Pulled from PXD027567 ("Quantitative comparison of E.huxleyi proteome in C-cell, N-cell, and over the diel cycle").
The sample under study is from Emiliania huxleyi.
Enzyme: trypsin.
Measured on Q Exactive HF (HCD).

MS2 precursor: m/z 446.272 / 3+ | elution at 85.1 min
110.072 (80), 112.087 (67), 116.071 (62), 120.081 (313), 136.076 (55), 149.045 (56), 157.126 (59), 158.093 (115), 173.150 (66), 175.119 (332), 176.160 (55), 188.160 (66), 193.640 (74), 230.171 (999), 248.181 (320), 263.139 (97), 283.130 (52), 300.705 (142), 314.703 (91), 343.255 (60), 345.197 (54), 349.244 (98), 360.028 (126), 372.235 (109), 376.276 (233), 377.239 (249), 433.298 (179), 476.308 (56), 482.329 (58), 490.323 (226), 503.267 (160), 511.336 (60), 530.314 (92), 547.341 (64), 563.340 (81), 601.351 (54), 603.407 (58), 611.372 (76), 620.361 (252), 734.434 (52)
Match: [TMT6plex]-FVSGVANGK[TMT6plex]
Certainty: very high, 99%
Modifications: a TMT 6/10/11-plex tag on the N-terminus and a TMT 6/10/11-plex tag on K9
Matched intensity: 49%
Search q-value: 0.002
Observed mass: 1335.794 Da
Ion assignments: 376.276 y1, 433.298 y2, 547.341 y3, 377.239 b1, 476.308 b2, 563.340 b3, 620.361 b4, 530.314 y3-NH3, 601.351 y4-NH3, 349.244 a1, 120.081 immonium F, 230.171 whole tag